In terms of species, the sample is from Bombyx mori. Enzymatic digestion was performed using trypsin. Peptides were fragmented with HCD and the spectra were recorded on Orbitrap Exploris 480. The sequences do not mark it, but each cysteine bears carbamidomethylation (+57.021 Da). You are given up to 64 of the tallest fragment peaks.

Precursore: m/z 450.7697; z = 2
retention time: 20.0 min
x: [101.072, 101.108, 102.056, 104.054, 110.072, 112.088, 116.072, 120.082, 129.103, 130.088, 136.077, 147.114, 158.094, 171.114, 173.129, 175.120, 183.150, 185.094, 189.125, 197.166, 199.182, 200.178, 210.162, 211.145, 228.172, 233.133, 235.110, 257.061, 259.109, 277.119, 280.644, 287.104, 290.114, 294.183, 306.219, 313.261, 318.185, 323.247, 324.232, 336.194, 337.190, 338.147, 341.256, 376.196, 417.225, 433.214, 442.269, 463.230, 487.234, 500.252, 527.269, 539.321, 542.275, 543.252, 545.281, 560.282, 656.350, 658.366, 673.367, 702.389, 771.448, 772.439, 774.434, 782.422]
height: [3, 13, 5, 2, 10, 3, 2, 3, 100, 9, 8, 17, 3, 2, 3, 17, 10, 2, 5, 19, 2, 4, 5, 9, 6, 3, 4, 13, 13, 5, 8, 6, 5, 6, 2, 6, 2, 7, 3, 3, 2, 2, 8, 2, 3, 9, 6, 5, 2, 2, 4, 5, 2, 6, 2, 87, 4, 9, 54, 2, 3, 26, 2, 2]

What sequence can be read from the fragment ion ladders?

The neutral mass calculated from the precursor m/z 450.7697 and charge 2+ is 899.525 Da.

y ladder (C-terminus first), start = water + proton (19.018):
y1 175.120: +156.102 = R
y3 376.196: +201.076 = tentatively N + S, order unknown
y4 463.230: +87.034 = S
y5 560.282: +97.052 = P
y6 673.367: +113.085 = L/I
y7 772.439: +99.072 = V
How far from the last y ion to MH+? 128.09 = K

b ions in order from the N-terminus, measured from a proton (1.007):
b2 228.172: +227.165 = tentatively K + V, order unknown
b3 341.256: +113.084 = L/I

Putting the steps together: KVLPS(201.076 Da)R. This is not a full sequence. Any L could be I.

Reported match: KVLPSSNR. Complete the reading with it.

201.076 Da is SN, whose residues add up to 201.075.
Calculated mass 899.519 Da; observed 899.525 Da.

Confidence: high
Ion assignments: 101.108 -> a1; 112.088 -> imm R-NH3; 158.094 -> y1-NH3; 175.120 -> y1; 185.094 -> int. PS; 200.178 -> a2; 210.162 -> b2-H2O; 211.145 -> b2-NH3; 228.172 -> b2; 280.644 -> y5(2+); 313.261 -> a3; 323.247 -> b3-H2O; 324.232 -> b3-NH3; 337.190 -> y6(2+); 341.256 -> b3; 376.196 -> y3; 463.230 -> y4; 542.275 -> y5-H2O; 543.252 -> y5-NH3; 560.282 -> y5; 673.367 -> y6; 772.439 -> y7